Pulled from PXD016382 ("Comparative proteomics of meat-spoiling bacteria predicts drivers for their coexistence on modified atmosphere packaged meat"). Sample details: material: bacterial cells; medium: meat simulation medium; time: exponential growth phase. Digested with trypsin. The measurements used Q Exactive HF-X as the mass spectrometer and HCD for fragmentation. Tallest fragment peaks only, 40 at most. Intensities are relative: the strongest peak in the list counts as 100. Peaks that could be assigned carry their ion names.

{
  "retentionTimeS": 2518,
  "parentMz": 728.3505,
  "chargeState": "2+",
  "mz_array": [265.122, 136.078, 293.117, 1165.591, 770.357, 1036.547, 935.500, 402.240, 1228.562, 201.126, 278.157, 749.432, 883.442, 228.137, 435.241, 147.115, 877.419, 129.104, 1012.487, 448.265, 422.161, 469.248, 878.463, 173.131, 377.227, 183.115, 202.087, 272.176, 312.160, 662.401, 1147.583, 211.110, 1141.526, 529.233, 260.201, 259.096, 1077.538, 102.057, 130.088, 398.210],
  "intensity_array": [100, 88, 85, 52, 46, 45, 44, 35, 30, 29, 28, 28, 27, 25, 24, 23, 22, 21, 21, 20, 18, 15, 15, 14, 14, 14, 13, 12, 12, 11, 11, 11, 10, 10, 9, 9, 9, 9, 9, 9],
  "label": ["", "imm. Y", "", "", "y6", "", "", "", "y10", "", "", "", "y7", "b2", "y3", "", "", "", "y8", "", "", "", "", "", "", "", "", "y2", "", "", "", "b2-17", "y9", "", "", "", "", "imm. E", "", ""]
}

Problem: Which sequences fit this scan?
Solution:
#1 INSEELGYDYPR (very high, 99%)